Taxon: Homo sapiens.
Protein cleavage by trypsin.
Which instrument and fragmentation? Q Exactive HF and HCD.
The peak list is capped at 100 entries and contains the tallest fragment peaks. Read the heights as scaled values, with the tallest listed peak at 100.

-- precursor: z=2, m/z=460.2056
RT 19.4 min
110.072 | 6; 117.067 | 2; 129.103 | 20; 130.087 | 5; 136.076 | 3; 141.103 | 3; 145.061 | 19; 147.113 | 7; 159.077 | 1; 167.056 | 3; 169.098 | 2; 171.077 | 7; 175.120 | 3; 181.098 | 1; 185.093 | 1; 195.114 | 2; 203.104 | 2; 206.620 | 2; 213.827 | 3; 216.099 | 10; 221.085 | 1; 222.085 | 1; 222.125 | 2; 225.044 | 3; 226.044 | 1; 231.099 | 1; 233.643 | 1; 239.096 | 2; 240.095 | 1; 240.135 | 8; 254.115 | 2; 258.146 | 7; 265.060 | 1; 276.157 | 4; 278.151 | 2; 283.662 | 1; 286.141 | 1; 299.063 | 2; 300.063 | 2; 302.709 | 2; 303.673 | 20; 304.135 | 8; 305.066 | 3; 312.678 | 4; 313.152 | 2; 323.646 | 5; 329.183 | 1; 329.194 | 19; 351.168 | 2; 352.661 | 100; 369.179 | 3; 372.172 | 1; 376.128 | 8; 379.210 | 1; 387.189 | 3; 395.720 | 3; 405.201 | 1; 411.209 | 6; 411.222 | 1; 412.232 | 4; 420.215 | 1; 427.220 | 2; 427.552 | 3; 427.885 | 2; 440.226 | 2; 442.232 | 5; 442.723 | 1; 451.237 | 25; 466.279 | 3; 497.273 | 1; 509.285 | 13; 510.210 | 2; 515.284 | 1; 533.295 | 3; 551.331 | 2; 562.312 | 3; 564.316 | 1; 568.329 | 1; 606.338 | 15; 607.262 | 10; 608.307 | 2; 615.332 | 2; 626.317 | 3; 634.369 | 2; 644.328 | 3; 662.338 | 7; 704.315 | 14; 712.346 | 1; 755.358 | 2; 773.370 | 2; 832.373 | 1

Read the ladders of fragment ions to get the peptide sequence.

Charge 2+ and m/z 460.2056 put the neutral mass of the precursor at 918.397 Da.

y-ion ladder, read starting at the C-terminus, from H2O plus a proton (19.018):
y1 175.120: +156.102 = R
y3 329.194: +154.074 = a gap that may be G + P (this step gives no order)
y4 510.210: +181.016 = T(+79.97)
y5 607.262: +97.052 = P
y6 704.315: +97.053 = P
y 832.373: +128.058 = a gap that may be Q, or A + G (this step gives no order)
The last y ion falls 87.03 short of MH+, which corresponds to S

b ions read from the N-terminal end; the starting point is a proton (1.007):
b2 145.061: +144.054 = a gap that may be G + S (this step gives no order)
b3 216.099: +71.038 = A
b4 313.152: +97.053 = P

Across the two ladders, b 145.061 to the complement of y 832.373: 57.02 = G

Combined: SGAPPT[+79.9663][gap 154.074]R. These steps give only the mass of each gap.

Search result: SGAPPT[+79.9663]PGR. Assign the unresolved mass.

The gap of 154.074 is PG, calculated 154.074.
The peptide's calculated mass is 918.396 Da.

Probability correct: 99%
Annotation: 117.07 (a2), 141.10 (internal-AP-28), 145.06 (b2), 169.10 (internal-AP), 175.12 (y1), 195.11 (internal-PP), 206.62 (y4-98^2), 216.10 (b3), 303.67 (y6-98^2), 304.14 (y5^2), 313.15 (b4), 329.19 (y3), 352.66 (y6^2), 376.13 (internal-PPT[+79.9663]), 411.22 (p-98^2), 412.23 (y4-98), 509.29 (y5-98), 510.21 (y4), 606.34 (y6-98), 607.26 (y5), 704.32 (y6), 832.37 (y8)